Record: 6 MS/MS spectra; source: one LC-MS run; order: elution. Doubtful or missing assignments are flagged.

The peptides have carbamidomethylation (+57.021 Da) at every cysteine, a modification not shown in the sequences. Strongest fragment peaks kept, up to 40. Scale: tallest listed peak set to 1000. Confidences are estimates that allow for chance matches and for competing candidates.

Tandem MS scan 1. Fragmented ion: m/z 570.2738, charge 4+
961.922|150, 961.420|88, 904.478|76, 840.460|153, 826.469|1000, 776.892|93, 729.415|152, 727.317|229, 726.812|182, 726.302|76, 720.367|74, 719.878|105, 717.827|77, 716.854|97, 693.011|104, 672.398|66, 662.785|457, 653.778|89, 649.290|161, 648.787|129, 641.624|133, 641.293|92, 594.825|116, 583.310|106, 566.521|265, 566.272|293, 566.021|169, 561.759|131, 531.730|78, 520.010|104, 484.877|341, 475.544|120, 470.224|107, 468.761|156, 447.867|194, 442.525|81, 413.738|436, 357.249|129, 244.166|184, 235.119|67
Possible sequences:
1) SDHEEKNSYPHQPGSLDLPK	0.90
Peaks accounted for:
| m/z | ion |
|---|---|
| 826.469 | y(8) |
| 662.785 | b(11)^2+ |
| 413.738 | y(8)^2+ |
| 484.877 | b(12)^3+ |
| 566.272 | precursor-NH3^4+ isotope |
| 566.521 | precursor-NH3^4+ 2nd isotope |
| 727.317 | b(12)^2+ isotope |
| 244.166 | y(2) |
| 726.812 | b(12)^2+ |
| 566.021 | precursor-NH3^4+ |
| 468.761 | y(9)-H2O^2+ |
| 729.415 | y(7) |
| 961.922 | b(17)^2+ isotope |
| 641.624 | b(17)^3+ isotope |
| 357.249 | y(3) |
| 594.825 | y(11)^2+ |
| 470.224 | internal-PGSLD |
| 583.310 | internal-PGSLDL |
| 719.878 | y(13)^2+ |
| 776.892 | y(14)^2+ |
| 641.293 | b(17)^3+ |
| 653.778 | b(11)-H2O^2+ |
| 961.420 | b(17)^2+ |
| 726.302 | b(6) |
| 235.119 | internal-PH |
| 672.398 | y(6) |

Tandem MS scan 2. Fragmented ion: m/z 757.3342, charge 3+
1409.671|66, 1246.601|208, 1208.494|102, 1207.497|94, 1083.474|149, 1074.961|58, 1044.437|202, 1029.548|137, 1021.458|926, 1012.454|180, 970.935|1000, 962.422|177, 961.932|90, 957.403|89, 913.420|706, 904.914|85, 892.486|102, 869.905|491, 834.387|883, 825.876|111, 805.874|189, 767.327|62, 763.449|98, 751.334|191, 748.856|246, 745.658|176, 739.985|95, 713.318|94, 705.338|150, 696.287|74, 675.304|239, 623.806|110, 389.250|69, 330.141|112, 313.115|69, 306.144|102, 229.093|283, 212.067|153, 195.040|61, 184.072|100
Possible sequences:
1) NNTDSAGNSYGCHENFLTLR	0.99
Peaks accounted for:
| m/z | ion |
|---|---|
| 970.935 | y(17)^2+ |
| 1021.458 | y(18)^2+ |
| 834.387 | y(14)^2+ |
| 913.420 | y(16)^2+ |
| 869.905 | y(15)^2+ |
| 229.093 | b(2) |
| 748.856 | y(12)^2+ |
| 1246.601 | y(10) |
| 751.334 | precursor-H2O^3+ |
| 805.874 | y(13)^2+ |
| 1012.454 | y(18)-H2O^2+ |
| 962.422 | y(17)-NH3^2+ |
| 212.067 | b(2)-NH3 |
| 705.338 | y(11)^2+ |
| 1029.548 | y(8) |
| 330.141 | b(3) |
| 825.876 | y(14)-NH3^2+ |
| 623.806 | y(10)^2+ |
| 892.486 | y(7) |
| 763.449 | y(6) |
| 961.932 | y(17)-H2O^2+ |
| 904.914 | y(16)-NH3^2+ |
| 389.250 | y(3) |
| 313.115 | b(3)-NH3 |
| 1409.671 | y(11) |

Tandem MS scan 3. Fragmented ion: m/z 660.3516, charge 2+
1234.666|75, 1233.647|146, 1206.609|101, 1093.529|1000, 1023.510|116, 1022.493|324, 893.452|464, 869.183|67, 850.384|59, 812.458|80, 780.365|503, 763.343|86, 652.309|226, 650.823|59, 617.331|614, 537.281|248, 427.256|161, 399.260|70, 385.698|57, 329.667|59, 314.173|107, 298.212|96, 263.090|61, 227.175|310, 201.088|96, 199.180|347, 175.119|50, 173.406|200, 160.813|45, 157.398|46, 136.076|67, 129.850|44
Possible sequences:
1) ILAEIQDGSFAR	0.99
Peaks accounted for:
| m/z | ion |
|---|---|
| 1093.529 | y(10) |
| 780.365 | y(7) |
| 893.452 | y(8) |
| 199.180 | a(2) |
| 1022.493 | y(9) |
| 227.175 | b(2) |
| 537.281 | y(5) |
| 652.309 | y(6) |
| 427.256 | b(4) |
| 314.173 | internal-LAE |
| 1206.609 | y(11) |
| 201.088 | internal-AE |
| 298.212 | b(3) |
| 763.343 | y(7)-NH3 |
| 399.260 | a(4) |
| 175.119 | y(1) |

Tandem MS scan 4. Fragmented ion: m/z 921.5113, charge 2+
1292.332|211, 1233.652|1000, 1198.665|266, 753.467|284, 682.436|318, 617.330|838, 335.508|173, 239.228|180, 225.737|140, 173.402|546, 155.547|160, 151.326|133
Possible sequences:
1) ALTATSVQAM(ox)VAPLPLSR	0.60
Peaks accounted for:
| m/z | ion |
|---|---|
| 682.436 | y(6) |
| 753.467 | y(7) |
| 1198.665 | y(11) |

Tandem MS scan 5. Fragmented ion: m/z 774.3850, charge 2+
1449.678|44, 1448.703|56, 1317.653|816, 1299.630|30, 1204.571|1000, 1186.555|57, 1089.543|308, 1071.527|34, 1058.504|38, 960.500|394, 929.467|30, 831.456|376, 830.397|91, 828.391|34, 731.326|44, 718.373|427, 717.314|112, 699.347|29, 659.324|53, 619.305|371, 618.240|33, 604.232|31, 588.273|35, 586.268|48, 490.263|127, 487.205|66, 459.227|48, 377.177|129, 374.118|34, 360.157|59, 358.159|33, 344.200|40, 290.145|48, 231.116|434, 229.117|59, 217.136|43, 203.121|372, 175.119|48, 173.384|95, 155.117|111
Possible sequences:
1) VMIDEELVELSDR	0.99
Peaks accounted for:
| m/z | ion |
|---|---|
| 1204.571 | y(10) |
| 1317.653 | y(11) |
| 231.116 | b(2) |
| 718.373 | y(6) |
| 960.500 | y(8) |
| 831.456 | y(7) |
| 203.121 | a(2) |
| 619.305 | y(5) |
| 1089.543 | y(9) |
| 377.177 | y(3) |
| 490.263 | y(4) |
| 717.314 | b(6) |
| 830.397 | b(7) |
| 487.205 | internal-IDEE |
| 229.117 | internal-ID |
| 360.157 | internal-MID |
| 1186.555 | y(10)-H2O |
| 1448.703 | y(12) |
| 659.324 | y(11)^2+ |
| 175.119 | y(1) |
| 459.227 | b(4) |
| 290.145 | y(2) |
| 344.200 | b(3) |
| 1058.504 | b(9) |
| 588.273 | b(5) |
| 374.118 | internal-DEE |
| 1071.527 | y(9)-H2O |
| 358.159 | internal-IDE |
| 929.467 | b(8) |
| 1299.630 | y(11)-H2O |

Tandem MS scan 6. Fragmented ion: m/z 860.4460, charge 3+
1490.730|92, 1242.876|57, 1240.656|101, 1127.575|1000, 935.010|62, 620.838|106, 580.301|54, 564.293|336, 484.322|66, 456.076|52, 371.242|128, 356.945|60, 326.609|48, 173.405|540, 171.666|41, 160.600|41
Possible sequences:
1) GIEESILSFLSYLPDSTNELPVR	0.60
Peaks accounted for:
| m/z | ion |
|---|---|
| 1127.575 | y(10) |
| 564.293 | y(10)^2+ |
| 371.242 | y(3) |
| 620.838 | y(11)^2+ |
| 1240.656 | y(11) |
| 1490.730 | y(13) |
| 484.322 | y(4) |

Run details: Biological source: Ferrimicrobium acidiphilum DSM 19497. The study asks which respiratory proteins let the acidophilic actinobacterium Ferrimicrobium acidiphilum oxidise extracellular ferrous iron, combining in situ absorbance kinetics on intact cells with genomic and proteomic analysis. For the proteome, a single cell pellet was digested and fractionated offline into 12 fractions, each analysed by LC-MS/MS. Experimental condition: strain: DSM 19497; material: cells. For digestion, trypsin was used. Acquisition details: instrument Orbitrap Fusion, fragmentation HCD.